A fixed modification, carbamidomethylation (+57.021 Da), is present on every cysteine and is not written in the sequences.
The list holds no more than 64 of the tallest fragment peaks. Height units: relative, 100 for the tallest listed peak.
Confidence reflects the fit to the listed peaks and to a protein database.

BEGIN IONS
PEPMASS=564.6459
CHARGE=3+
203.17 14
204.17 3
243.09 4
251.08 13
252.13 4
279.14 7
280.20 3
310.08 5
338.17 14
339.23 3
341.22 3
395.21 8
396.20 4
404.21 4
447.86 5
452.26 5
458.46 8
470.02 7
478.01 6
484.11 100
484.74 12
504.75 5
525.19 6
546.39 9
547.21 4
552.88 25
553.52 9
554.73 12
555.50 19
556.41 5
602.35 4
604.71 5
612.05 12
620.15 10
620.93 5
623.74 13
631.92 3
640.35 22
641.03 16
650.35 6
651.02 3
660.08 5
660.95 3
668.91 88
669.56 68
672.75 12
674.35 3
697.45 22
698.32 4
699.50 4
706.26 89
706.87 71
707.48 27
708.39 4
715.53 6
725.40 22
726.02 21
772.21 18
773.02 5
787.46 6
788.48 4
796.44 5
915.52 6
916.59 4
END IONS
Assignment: ELLGGNGILSHFHVAK
Confidence in the match: very high
PTMs: none
Chemical formula: C77H122N22O21
Theoretical neutral mass: 1690.9155 Da
Precursor error: +0.2 ppm
Explained intensity: 32%
Bonds covered: 6 of 15
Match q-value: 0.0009
Protein match: Acyl-CoA oxidase (CHLRE_16g695100v5, A0A2K3CS90)
Location: 398-413
Protein's organism: Chlamydomonas reinhardtii
Residues whose order the peaks leave open: E1-L2, G7-F12, H13-K16
Assigned peaks: {"243.09": "b2", "338.17": "b3-H2O", "395.21": "b4-H2O", "452.26": "b5-H2O", "484.11": "y14^3+", "554.73": "y10^2+", "612.05": "y11^2+", "620.15": "b12^2+", "640.35": "y12^2+", "668.91": "y13^2+", "725.40": "y14^2+"}

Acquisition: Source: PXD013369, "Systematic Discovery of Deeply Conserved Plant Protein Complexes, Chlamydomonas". The sample was taken from Chlamydomonas reinhardtii. Recorded for this sample: run type: fraction series; strain: UTEX 2337 (cell wall-less); material: whole cells; extract: nuclear extract (CelLytic PN kit); method: size exclusion fractionation (BioSep-SEC-s4000), Orbitrap Fusion; fraction: 27. Proteins were proteolysed with trypsin. Expect fragment mass errors of up to 0.5 m/z.